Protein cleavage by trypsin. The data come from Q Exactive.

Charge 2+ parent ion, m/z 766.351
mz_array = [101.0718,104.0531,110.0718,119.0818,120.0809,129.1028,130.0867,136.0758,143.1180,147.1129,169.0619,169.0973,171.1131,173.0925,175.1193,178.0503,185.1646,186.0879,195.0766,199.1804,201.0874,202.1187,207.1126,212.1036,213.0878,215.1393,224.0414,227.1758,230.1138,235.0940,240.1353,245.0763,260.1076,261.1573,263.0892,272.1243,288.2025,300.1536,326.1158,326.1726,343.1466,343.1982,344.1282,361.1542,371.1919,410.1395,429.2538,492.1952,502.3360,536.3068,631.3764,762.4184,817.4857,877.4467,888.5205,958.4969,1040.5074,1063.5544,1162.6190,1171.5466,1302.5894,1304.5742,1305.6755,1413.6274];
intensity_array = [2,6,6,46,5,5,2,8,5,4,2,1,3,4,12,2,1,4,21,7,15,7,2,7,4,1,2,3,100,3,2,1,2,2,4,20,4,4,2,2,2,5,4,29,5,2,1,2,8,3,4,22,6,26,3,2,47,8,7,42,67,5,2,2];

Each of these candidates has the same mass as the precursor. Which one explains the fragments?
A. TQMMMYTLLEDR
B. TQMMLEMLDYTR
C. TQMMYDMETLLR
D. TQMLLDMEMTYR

Which one? C, TQMMYDMETLLR.

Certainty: 0.99
Interpreted peaks:
  230.1138 b(2)
  1302.5894 y(10)
  1040.5074 y(8)
  1171.5466 y(9)
  361.1542 b(3)
  877.4467 y(7)
  762.4184 y(6)
  175.1193 y(1)
  136.0758 immonium Y
  502.3360 y(4)
  202.1187 a(2)
  199.1804 int. LL-CO
  212.1036 b(2)-H2O
  104.0531 immonium M
  344.1282 b(3)-NH3
  631.3764 y(5)
  263.0892 int. MM
  288.2025 y(2)
  213.0878 b(2)-NH3
  227.1758 int. LL
  235.0940 int. MM-CO
  260.1076 int. QM
  101.0718 immonium Q
  343.1466 b(3)-H2O
  492.1952 b(4)
  1413.6274 y(11)-NH3
  410.1395 int. MYD
  215.1393 int. TL